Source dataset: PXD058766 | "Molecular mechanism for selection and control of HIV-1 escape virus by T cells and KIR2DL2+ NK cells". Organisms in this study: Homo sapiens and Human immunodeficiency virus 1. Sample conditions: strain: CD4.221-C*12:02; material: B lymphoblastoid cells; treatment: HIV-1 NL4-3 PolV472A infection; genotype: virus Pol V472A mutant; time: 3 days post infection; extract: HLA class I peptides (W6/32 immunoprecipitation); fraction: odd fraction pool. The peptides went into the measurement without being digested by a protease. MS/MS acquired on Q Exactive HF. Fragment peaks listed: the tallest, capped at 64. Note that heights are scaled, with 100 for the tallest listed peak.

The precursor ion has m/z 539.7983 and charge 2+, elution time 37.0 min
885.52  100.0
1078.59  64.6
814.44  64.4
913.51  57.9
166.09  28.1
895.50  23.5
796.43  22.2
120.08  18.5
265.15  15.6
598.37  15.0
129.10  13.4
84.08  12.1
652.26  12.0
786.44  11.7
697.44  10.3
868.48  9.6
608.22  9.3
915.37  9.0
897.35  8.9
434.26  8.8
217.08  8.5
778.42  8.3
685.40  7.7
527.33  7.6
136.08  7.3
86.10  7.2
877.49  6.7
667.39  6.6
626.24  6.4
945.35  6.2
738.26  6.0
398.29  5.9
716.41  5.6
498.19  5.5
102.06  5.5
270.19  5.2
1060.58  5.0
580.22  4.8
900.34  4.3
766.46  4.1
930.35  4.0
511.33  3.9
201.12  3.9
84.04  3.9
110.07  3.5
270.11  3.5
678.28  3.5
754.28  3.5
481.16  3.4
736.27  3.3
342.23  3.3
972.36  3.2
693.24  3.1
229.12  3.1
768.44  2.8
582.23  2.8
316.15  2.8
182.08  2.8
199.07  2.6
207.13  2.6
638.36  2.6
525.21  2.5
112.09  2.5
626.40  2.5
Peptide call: RLKEASEVF - 99%
Monoisotopic mass: 1077.5819 Da
Organism: Homo sapiens
Residues whose order the peaks leave open: R1-L2
Assigned peaks: y(1) 166.09, y(2) 265.15, b(2) 270.19, b(3) 398.29, b(4) 527.33, b(5) 598.37, b(6) 685.40, b(7) 814.44, b(8) 913.51, b(6)-H2O 667.39, b(7)-H2O 796.43, b(8)-H2O 895.50, a(7) 786.44, a(8) 885.52, prec 1078.59, int(SEV) 316.15, immonium E-H2O 84.04, immonium K-NH3 84.08, immonium L/I 86.10, immonium E 102.06, immonium R-NH3 112.09, immonium F 120.08